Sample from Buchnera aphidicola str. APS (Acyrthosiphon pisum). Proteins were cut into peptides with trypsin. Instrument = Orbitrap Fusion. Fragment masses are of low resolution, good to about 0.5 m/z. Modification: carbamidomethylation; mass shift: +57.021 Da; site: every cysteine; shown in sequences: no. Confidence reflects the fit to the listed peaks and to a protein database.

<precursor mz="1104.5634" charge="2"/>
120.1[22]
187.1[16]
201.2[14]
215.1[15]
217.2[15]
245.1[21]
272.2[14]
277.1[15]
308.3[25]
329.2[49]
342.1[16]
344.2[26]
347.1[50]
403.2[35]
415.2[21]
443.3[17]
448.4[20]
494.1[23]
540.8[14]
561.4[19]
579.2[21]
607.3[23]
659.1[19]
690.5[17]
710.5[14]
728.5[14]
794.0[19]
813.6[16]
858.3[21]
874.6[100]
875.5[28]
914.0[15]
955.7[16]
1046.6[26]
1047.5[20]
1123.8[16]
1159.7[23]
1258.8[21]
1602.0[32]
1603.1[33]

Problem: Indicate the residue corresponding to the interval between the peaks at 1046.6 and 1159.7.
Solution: The spacing comes out at 113.1. That corresponds to leucine or isoleucine (L/I), residue mass 113.1.

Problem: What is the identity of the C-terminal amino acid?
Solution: Lysine [K].

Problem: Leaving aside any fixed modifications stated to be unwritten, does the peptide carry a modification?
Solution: Negative.

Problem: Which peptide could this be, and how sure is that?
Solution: {"EGCFIPFVVLGDPSLETSIK": 0.98}

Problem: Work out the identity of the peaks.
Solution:
874.6 y8
347.1 b3
329.2 b3-H2O
1603.1 y15 13C
1602.0 y15
875.5 y8 13C
1046.6 y10
494.1 b4
1159.7 y11
607.3 b5
120.1 immonium F
858.3 y16^2
1258.8 y12
1047.5 y10 13C
448.4 y4
690.5 y6
187.1 b2

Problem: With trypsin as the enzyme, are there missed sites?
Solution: No.